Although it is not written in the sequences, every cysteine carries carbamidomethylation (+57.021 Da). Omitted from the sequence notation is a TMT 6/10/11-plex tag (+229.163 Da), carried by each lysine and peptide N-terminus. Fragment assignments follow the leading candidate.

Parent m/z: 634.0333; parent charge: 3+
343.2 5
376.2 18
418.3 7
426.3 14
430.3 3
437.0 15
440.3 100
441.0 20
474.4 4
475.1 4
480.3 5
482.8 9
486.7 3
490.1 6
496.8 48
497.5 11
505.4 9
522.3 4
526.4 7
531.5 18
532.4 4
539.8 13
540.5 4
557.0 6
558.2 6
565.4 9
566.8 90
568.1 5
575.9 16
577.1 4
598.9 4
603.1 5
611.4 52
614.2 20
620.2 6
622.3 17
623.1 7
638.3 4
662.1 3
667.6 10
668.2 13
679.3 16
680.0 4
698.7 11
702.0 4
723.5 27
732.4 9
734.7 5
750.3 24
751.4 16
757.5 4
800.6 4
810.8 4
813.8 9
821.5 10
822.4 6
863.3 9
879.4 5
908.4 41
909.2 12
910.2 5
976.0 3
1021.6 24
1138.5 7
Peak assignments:
m/z 679.3: y5
m/z 750.3: y6
m/z 821.5: y7
m/z 908.4: y8
m/z 1021.6: y9
m/z 343.2: b1
m/z 480.3: b2
m/z 638.3: b4
m/z 879.4: b6
m/z 440.3: b6++
m/z 496.8: b7++
m/z 540.5: b8++
m/z 575.9: b9++
m/z 611.4: b10++
m/z 668.2: b11++
m/z 813.8: b13++
m/z 863.3: b14++
m/z 723.5: b12-H2O++
m/z 376.2: b5++ or y6++
m/z 732.4: b12++ or y6-H2O
m/z 822.4: y7 isotope
Rank 1: IHTGLQLSAALEYVR
Estimated probability: 99%
Monoisotopic mass: 1899.0781 Da | Precursor error: -0.0 ppm | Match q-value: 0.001 | Organism: Mus musculus | Measured neutral mass: 1899.078 Da | Residues the ladder does not order: T3-G4, L5-Q6, E12-Y13

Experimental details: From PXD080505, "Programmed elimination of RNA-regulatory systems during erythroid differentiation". Organisms in this study: Homo sapiens and Mus musculus. Experimental condition: material: sorted blood reticulocytes; method: TMT multiplexed, SPS-MS3 with FAIMS; fraction: BPRP fraction 04. Cleavage enzyme: trypsin. The peptide ions were fragmented by CID. Expect fragment mass errors of up to 0.5 m/z.